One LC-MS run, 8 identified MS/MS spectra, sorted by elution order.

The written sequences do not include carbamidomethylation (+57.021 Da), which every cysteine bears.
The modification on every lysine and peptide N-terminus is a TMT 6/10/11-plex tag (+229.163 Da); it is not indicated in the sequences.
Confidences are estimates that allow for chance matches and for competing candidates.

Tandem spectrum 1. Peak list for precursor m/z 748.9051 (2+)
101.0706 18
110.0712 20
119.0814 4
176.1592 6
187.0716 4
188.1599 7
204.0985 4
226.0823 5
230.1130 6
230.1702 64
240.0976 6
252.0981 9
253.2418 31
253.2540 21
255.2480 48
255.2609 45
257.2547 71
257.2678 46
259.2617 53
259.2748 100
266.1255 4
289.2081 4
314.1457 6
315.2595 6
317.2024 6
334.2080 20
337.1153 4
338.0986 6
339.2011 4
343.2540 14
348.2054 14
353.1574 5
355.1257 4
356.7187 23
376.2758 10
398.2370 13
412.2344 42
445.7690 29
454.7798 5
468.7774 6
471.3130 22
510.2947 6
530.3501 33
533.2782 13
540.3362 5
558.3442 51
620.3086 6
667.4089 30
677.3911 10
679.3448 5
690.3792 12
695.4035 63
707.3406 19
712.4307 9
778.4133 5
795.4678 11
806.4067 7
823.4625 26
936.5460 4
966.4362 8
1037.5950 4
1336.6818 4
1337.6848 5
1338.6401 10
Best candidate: LQSHQITQQNA
Assignment confidence: secure, 99%
Protein: Small subunit ribosomal protein S22 (MGAL_10B065374, A0A8B6G750)
Order not fixed by the main ion series: N10-A11
Identified fragments: 230.1702 is intact tag | 695.4035 is b4 | 558.3442 is b3 | 412.2344 is b5 2+ | 530.3501 is a3 | 667.4089 is a4 | 823.4625 is b5 | 471.3130 is b2 | 110.0712 is imm. H | 101.0706 is imm. Q | 343.2540 is b1 | 795.4678 is a5 | 677.3911 is b4-H2O | 314.1457 is y3-H2O | 315.2595 is a1 | 468.7774 is b6 2+ | 510.2947 is b7-H2O 2+ | 353.1574 is int QSH | 540.3362 is b3-H2O | 1037.5950 is b7 | 187.0716 is y2-NH3 | 204.0985 is y2 | 936.5460 is b6

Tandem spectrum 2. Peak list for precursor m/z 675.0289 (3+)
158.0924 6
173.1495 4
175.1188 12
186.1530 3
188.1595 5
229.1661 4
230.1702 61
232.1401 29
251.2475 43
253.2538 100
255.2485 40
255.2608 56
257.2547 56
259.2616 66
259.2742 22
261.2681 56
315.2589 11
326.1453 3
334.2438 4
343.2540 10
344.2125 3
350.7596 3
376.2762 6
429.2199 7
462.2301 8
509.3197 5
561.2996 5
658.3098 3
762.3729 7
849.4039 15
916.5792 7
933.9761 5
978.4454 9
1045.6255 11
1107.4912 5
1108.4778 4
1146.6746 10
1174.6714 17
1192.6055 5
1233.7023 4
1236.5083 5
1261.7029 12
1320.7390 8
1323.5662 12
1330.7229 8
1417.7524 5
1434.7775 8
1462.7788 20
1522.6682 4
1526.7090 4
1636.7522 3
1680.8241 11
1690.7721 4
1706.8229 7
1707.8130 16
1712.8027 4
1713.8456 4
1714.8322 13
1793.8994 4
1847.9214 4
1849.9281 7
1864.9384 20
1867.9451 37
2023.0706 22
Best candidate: IKSEEESSNVTEGR
Assignment confidence: secure, 99%
Protein: Nucleoprotein TPR (MGAL_10B025619, A0A8B6CWX9)
Order not fixed by the main ion series: S3-E4, S8-N9, T11-E12
Identified fragments: 230.1702 is intact tag | 232.1401 is y2 | 2023.0706 is p | 1462.7788 is b9 | 1174.6714 is b6 | 849.4039 is y8 | 175.1188 is y1 | 1323.5662 is y12 | 1261.7029 is b7 | 1680.8241 is y13 | 315.2589 is a1 | 1045.6255 is b5 | 1146.6746 is a6 | 343.2540 is b1 | 978.4454 is y9 | 462.2301 is y4 | 1330.7229 is b8-H2O | 1434.7775 is a9 | 916.5792 is b4 | 762.3729 is y7 | 158.0924 is y1-NH3 | 561.2996 is y5 | 1107.4912 is y10 | 1233.7023 is a7 | 658.3098 is y6-NH3 | 350.7596 is b2 2+

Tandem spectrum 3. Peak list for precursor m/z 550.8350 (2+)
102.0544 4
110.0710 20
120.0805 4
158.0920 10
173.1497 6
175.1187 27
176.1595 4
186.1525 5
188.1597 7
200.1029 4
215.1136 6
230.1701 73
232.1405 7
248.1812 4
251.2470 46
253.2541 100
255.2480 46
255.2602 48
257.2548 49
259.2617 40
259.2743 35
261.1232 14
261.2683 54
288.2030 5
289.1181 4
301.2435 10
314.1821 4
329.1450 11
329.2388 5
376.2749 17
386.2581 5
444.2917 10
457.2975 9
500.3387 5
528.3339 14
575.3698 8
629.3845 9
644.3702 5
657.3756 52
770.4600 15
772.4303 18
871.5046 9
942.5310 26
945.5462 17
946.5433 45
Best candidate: VGAAEIVGR
Assignment confidence: secure, 99%
Protein: Splicing factor 3B subunit 1 (MGAL_10B092349B, A0A8B6BL43)
Order not fixed by the main ion series: none
Identified fragments: 230.1701 is intact tag | 657.3756 is b5 | 175.1187 is y1 | 772.4303 is y8 | 770.4600 is b6 | 528.3339 is b4 | 329.1450 is int GAAE | 301.2435 is a1 | 158.0920 is y1-NH3 | 444.2917 is y4 | 629.3845 is a5 | 457.2975 is b3 | 232.1405 is y2 | 215.1136 is y2-NH3 | 644.3702 is y6 | 329.2388 is b1 | 386.2581 is b2 | 500.3387 is a4 | 314.1821 is y3-NH3 | 102.0544 is imm. E | 200.1029 is int GAA

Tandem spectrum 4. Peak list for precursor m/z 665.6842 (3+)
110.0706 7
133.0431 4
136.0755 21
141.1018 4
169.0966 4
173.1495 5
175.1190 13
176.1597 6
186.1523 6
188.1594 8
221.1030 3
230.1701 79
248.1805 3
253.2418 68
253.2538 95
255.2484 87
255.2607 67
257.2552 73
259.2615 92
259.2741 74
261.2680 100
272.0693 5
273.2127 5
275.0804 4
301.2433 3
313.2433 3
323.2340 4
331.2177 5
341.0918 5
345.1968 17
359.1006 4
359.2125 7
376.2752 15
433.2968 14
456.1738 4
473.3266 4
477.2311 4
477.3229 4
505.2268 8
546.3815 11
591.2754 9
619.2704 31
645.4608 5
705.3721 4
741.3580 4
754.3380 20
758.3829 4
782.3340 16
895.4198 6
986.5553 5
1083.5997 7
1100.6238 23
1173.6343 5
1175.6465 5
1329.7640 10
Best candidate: DCNYLPENDLKR
Assignment confidence: secure, 99%
Protein: Serine/threonine-protein phosphatase (MGAL_10B078056, A0A8B6FUF1)
Order not fixed by the main ion series: P6-D9, L10-K11
Identified fragments: 230.1701 is intact tag | 619.2704 is b3 | 1100.6238 is y7 | 136.0755 is imm. Y | 754.3380 is a4 | 345.1968 is b1 | 782.3340 is b4 | 175.1190 is y1 | 591.2754 is a3 | 505.2268 is b2 | 1083.5997 is y7-NH3 | 895.4198 is b5 | 645.4608 is y3 | 986.5553 is y6-NH3 | 477.2311 is a2 | 323.2340 is y3 2+ | 133.0431 is imm. C(cam)

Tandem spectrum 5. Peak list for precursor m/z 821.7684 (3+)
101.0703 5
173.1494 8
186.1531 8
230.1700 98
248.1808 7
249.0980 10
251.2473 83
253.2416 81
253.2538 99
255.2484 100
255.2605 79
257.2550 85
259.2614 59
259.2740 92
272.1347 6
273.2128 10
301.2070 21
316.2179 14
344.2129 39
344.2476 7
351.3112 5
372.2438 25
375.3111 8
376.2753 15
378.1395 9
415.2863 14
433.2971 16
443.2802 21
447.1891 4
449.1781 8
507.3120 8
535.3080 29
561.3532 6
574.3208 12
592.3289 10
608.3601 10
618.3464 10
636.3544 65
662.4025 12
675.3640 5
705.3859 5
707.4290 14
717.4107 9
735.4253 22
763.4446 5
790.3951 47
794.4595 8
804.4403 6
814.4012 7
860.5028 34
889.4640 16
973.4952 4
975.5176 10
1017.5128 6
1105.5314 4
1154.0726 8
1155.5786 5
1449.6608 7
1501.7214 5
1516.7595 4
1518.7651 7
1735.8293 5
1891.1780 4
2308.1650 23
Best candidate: NVMTDVQSLDRDPTTQGK
Assignment confidence: secure, 99%
Protein: Saposin (MGAL_10B011361, A0A8B6D0W8)
Order not fixed by the main ion series: S8-D12
Identified fragments: 230.1700 is intact tag | 790.3951 is b5 | 344.2129 is b1 | 860.5028 is y6 | 443.2802 is b2 | 433.2971 is y2 | 889.4640 is b6 | 376.2753 is y1 | 316.2179 is a1 | 415.2863 is a2 | 574.3208 is b3 | 662.4025 is y4 | 1017.5128 is b7 | 561.3532 is y3 | 675.3640 is b4 | 101.0703 is imm. Q | 763.4446 is y5

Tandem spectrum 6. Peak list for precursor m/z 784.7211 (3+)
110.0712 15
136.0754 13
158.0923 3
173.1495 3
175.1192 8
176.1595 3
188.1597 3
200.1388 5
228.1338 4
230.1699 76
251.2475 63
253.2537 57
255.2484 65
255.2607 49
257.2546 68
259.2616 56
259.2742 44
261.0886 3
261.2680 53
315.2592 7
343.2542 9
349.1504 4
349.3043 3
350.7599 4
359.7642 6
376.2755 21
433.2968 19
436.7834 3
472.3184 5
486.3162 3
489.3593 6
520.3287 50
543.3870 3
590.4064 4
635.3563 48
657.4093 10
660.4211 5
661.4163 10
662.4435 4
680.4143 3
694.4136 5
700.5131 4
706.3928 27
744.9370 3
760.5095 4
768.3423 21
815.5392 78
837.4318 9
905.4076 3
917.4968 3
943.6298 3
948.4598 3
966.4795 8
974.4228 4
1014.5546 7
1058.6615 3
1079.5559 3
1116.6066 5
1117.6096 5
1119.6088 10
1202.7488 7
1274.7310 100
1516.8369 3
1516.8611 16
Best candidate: YMEDHSAQFPAETVQTLR
Assignment confidence: probable, 90%
Protein: EF-hand domain-containing protein 1 (MGAL_10B034900, A0A8B6DR40)
Order not fixed by the main ion series: Y1-D4, S6-F9, A11-L17
Identified fragments: 230.1699 is intact tag | 768.3423 is b4 | 110.0712 is imm. H | 136.0754 is imm. Y | 175.1192 is y1 | 1014.5546 is y9 | 974.4228 is b6-H2O | 905.4076 is b5 | 917.4968 is y8 | 158.0923 is y1-NH3

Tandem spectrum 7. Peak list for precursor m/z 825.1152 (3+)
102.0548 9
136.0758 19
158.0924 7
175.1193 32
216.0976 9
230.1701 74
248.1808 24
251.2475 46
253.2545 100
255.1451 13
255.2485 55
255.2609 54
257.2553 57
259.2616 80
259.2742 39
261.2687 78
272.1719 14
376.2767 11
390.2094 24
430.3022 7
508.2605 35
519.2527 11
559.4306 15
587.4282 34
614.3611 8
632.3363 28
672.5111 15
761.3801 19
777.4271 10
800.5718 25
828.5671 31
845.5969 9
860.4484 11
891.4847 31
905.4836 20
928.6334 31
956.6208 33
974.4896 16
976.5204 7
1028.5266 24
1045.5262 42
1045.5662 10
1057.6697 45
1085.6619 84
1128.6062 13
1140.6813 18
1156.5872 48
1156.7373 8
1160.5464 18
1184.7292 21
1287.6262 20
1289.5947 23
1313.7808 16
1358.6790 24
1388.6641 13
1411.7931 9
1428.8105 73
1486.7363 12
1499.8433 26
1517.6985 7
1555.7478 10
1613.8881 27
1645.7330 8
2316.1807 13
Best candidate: KLQQEVEDANVELESQR
Assignment confidence: secure, 99%
Protein: Myosin heavy chain (MGAL_10B062845, A0A8B6EPW8)
Order not fixed by the main ion series: L2-Q3, S15-Q16
Identified fragments: 1085.6619 is b5 | 230.1701 is intact tag | 1428.8105 is b8 | 1057.6697 is a5 | 1045.5262 is y9 | 587.4282 is b1 | 956.6208 is b4 | 175.1193 is y1 | 828.5671 is b3 | 928.6334 is a4 | 632.3363 is y5 | 1613.8881 is b10 | 1499.8433 is b9 | 800.5718 is a3 | 390.2094 is y3 | 1289.5947 is y11 | 1184.7292 is b6 | 761.3801 is y6 | 1160.5464 is y10 | 1313.7808 is b7 | 974.4896 is y8 | 672.5111 is a2 | 559.4306 is a1 | 1388.6641 is y12 | 860.4484 is y7 | 519.2527 is y4 | 102.0548 is imm. E | 1411.7931 is b8-NH3 | 1156.7373 is a6 | 1517.6985 is y13 | 158.0924 is y1-NH3

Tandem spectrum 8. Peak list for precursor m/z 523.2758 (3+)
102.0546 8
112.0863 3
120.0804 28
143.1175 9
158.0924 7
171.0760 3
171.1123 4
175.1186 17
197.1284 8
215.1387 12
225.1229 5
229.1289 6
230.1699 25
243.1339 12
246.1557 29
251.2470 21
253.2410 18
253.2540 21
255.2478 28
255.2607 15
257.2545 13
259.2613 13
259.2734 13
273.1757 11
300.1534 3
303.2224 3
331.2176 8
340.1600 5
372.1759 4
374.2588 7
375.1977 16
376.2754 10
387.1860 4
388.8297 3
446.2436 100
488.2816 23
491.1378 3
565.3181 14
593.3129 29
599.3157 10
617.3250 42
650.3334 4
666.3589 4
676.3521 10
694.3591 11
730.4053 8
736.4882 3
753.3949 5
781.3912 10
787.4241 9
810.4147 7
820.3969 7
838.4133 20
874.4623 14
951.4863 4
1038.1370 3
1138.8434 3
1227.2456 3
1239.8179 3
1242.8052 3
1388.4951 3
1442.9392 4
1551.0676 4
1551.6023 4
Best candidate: TDFTSGIELEAR
Assignment confidence: secure, 99%
Order not fixed by the main ion series: none
Identified fragments: 446.2436 is b2 | 617.3250 is y5 | 593.3129 is b3 | 246.1557 is y2 | 120.0804 is imm. F | 230.1699 is intact tag | 488.2816 is y4 | 838.4133 is b6 | 175.1186 is y1 | 375.1977 is y3 | 874.4623 is y8 | 565.3181 is a3 | 215.1387 is int IE-CO | 243.1339 is int IE | 694.3591 is b4 | 599.3157 is y5-H2O | 781.3912 is b5 | 676.3521 is b4-H2O | 787.4241 is y7 | 143.1175 is int GI-CO | 730.4053 is y6 | 331.2176 is b1 | 102.0546 is imm. E | 158.0924 is y1-NH3 | 810.4147 is a6 | 820.3969 is b6-H2O | 229.1289 is y2-NH3 | 753.3949 is a5 | 225.1229 is int IE-H2O | 372.1759 is int ELE | 171.1123 is int GI | 387.1860 is int SGIE | 300.1534 is int GIE | 303.2224 is a1 | 112.0863 is imm. R-NH3

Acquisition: Taxonomy: Mytilus galloprovincialis. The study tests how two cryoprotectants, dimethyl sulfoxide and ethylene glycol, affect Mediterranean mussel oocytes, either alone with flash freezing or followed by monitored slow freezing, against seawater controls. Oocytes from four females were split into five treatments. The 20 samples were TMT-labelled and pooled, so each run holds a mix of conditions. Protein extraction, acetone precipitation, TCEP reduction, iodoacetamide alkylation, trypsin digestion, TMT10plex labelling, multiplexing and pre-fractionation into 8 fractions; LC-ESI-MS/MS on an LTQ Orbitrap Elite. Enzymatic digestion was performed using trypsin. These spectra were measured on LTQ Orbitrap Elite.